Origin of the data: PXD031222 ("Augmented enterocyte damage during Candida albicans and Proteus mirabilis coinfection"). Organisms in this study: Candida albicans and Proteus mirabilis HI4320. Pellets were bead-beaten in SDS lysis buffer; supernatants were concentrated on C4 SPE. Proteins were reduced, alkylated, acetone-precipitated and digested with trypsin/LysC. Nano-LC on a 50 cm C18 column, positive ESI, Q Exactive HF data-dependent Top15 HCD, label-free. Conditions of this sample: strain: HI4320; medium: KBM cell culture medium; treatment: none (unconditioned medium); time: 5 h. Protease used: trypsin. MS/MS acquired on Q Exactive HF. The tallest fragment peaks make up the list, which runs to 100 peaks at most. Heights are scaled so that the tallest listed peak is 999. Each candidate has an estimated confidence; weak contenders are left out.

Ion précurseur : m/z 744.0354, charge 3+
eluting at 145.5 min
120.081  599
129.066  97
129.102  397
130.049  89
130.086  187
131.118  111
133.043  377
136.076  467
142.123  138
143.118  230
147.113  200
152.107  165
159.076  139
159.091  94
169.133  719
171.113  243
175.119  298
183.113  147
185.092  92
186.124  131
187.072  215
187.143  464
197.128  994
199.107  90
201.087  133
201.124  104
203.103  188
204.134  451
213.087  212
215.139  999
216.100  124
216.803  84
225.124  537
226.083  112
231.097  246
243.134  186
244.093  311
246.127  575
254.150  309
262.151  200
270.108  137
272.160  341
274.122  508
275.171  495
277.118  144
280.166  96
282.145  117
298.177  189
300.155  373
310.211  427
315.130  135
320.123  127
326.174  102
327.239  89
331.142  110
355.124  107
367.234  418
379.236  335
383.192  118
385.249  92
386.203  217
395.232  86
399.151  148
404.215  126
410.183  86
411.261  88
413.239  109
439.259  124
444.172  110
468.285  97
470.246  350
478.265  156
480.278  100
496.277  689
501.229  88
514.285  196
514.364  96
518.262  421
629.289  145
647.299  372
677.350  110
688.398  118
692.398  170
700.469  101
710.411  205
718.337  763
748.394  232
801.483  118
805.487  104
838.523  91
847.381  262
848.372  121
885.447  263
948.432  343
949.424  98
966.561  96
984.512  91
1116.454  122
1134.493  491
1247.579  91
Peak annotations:
y1: 147.113
y2: 204.134
y3: 275.171
y4: 404.215
y5: 518.262
y6: 647.299
y7: 718.337
y8: 847.381
y9: 948.432
y11: 1134.493
y12: 1247.579
b2: 243.134
b3: 300.155
b4: 413.239
b5: 514.285
b7: 710.411
y1-18: 129.102
y1-17: 130.086
y2-18: 186.124
y4-18: 386.203
y5-17: 501.229
y6-18: 629.289
b2-18: 225.124
b3-18: 282.145
b4-18: 395.232
b5-18: 496.277
b7-18: 692.398
b8-18: 805.487
a2: 215.139
a3: 272.160
TPV-18 internal: 280.166
TPV internal: 298.177
PVL internal: 310.211
AEN internal: 315.130
C(+57.02)IG internal: 331.142
LTPV internal: 411.261
EAEN internal: 444.172
PVLC(+57.02) internal: 470.246
immonium C(cam): 133.043
Match: ELGLTPVLC(+57.02)IGETEAENEAGK (secure)
Mods: carbamidomethylation on C9; Mass error: +0.4 ppm; Intensity explained: 47%; Cleavages seen: 16 of 20; Protein's organism: Proteus mirabilis